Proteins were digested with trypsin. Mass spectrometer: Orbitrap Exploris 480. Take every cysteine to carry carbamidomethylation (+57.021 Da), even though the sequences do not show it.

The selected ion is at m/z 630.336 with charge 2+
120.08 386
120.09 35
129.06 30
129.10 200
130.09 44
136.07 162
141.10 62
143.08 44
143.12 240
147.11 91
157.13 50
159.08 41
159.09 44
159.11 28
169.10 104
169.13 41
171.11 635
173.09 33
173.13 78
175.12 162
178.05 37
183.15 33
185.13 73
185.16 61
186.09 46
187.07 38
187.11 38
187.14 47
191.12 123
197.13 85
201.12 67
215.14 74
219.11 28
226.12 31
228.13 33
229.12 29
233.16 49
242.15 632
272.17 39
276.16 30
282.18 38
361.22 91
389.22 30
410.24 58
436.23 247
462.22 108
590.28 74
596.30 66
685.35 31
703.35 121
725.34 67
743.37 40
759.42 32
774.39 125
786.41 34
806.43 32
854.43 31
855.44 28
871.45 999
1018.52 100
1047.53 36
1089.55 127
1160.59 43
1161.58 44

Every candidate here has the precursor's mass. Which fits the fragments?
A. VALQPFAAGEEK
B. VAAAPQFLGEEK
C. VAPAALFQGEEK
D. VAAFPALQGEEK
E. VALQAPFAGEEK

Candidate D. A count of matched b and y ions gives 6 for A, 9 for B, 8 for C, 14 for D and 6 for E.

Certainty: 99%
Explained peaks: imm. F 120.08, y1-H2O 129.10, y1-NH3 130.09, internal PA-CO 141.10, internal AA 143.08, a2 143.12, y1 147.11, internal AL-CO 157.13, internal GE-CO 159.08, internal PA 169.10, b2 171.11, internal AL 185.13, internal QG 186.09, internal GE 187.07, internal AF-CO 191.12, internal AF 219.11, b3 242.15, y2 276.16, internal PAL 282.18, a4 361.22, b4 389.22, internal PALQ 410.24, y8++ 436.23, y4 462.22, y5 590.28, internal PALQGE 596.30, y6-H2O 685.35, y6 703.35, y7 774.39, y8-NH3 854.43, y8 871.45, y9 1018.52, y10 1089.55, y11 1160.59, y11 M+1 1161.58